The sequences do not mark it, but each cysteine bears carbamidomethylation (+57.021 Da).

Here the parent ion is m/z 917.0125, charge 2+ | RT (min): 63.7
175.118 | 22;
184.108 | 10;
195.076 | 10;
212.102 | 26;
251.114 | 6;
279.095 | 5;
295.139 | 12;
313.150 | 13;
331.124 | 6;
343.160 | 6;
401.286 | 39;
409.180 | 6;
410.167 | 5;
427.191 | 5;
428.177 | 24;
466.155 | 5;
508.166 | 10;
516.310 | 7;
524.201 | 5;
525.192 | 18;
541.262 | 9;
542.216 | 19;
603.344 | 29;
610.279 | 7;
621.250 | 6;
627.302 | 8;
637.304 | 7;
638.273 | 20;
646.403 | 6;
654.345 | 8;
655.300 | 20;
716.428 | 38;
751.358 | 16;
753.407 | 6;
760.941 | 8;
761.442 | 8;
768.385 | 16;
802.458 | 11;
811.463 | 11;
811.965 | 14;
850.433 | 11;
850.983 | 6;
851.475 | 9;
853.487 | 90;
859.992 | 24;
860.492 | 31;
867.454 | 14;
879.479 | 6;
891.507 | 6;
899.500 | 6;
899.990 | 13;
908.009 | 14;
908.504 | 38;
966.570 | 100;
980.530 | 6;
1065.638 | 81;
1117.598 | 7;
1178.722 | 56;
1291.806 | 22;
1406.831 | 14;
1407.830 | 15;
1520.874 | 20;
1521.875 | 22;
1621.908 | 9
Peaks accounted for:
m/z 175.12: y1
m/z 401.29: y3
m/z 516.31: y4
m/z 603.34: y5
m/z 716.43: y6
m/z 853.49: y7
m/z 966.57: y8
m/z 1065.64: y9
m/z 1178.72: y10
m/z 1291.81: y11
m/z 646.40: y11(2+)
m/z 1406.83: y12
m/z 1520.87: y13
m/z 760.94: y13(2+)
m/z 1621.91: y14
m/z 811.46: y14(2+)
m/z 859.99: y15(2+)
m/z 212.10: b2
m/z 313.15: b3
m/z 427.19: b4
m/z 542.22: b5
m/z 655.30: b6
m/z 768.39: b7
m/z 867.45: b8
m/z 980.53: b9
m/z 1117.60: b10
m/z 802.46: y14-H2O(2+)
m/z 850.98: y15-H2O(2+)
m/z 851.48: y15-NH3(2+)
m/z 195.08: b2-NH3
m/z 295.14: b3-H2O
m/z 409.18: b4-H2O
m/z 410.17: b4-NH3
m/z 525.19: b5-NH3
m/z 638.27: b6-NH3
m/z 751.36: b7-NH3
m/z 850.43: b8-NH3
m/z 184.11: a2
m/z 908.01: p-H2O(2+)
m/z 908.50: p-NH3(2+)
m/z 331.12: internal TND
m/z 343.16: internal NDL
m/z 428.18: internal PTND
m/z 541.26: internal PTNDL
m/z 654.35: internal PTNDLL
m/z 761.44: y13(2+)+i
m/z 811.97: y14(2+)+i
m/z 860.49: y15(2+)+i
m/z 1407.83: y12+i
m/z 1521.88: y13+i
Ranked matches:
1) NPTNDLLVLHLSDLIR (confidence 99%)
Protein match: HEAT repeat-containing protein 5B (HEATR5B, Q9P2D3); Location: 1282-1297; Measured neutral mass: 1832.010 Da

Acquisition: Material from Homo sapiens was analysed. Proteolytic enzyme: trypsin. For these spectra the fragmentation method was HCD.